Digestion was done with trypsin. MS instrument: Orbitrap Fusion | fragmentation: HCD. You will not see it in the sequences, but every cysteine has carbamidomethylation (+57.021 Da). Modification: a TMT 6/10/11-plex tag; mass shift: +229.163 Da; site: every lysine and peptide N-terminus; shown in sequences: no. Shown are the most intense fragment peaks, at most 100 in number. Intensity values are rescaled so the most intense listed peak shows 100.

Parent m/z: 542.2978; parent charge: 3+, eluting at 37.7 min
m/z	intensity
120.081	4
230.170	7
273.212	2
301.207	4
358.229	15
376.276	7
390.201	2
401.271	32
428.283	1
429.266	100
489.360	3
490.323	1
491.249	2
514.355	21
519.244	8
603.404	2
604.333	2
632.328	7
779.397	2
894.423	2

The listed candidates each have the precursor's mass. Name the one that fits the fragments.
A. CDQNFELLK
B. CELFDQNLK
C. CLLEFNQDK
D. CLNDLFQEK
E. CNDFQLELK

B
b and y ions matched: 3 for A, 8 for B, 2 for C, 2 for D and 3 for E.

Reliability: 99%
Fragment ions:
- 376.276: y1
- 489.360: y2
- 603.404: y3
- 390.201: b1
- 519.244: b2
- 632.328: b3
- 779.397: b4
- 894.423: b5
- 491.249: a2
- 604.333: a3
- 120.081: imm. F
- 230.170: cleaved tag